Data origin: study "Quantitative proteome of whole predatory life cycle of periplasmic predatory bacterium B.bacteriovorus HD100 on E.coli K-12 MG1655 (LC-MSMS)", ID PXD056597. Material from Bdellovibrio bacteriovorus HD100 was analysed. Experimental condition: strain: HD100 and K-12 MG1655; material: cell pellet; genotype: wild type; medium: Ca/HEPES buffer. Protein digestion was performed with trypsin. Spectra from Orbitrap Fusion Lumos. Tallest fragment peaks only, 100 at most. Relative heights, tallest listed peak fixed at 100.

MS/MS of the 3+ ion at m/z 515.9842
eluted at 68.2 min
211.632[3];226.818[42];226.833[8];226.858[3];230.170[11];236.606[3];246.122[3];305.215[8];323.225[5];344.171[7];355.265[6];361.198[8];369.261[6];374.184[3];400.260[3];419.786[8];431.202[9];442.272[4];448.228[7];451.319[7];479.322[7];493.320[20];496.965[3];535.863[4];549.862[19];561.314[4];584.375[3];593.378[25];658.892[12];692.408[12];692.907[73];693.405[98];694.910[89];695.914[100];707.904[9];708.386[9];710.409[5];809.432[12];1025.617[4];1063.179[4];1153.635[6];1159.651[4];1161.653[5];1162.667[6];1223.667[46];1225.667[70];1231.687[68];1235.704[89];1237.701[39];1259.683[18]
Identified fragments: y2 +WR = 361.198, y3 +S = 448.228, y4 +L = 561.314, y5 +F = 708.386, y6 +T = 809.432, b1++ +[TMTpro]-K[TMTpro] = 369.261, b2++ +T = 419.786, b3++ +F = 493.320, b4++ +L = 549.862, b5++ +S = 593.378, y2-NH3 = 344.171, y3-NH3 = 431.202, b5-H2O++ = 584.375, cleaved tag = 305.215
Assignment: [TMTpro]-K[TMTpro]TFLSWR
ID confidence: probable
Molecular formula: C61[13C]14H118N14[15N]4O16
Calculated mass: 1544.9324 Da
Precursor mass error: -1.1 ppm
Bonds covered: 5 of 6
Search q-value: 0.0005
Protein: Putative Ni,Fe-hydrogenase I cytochrome b subunit (Bd1410, Q6MN52)
Protein's organism: Bdellovibrio bacteriovorus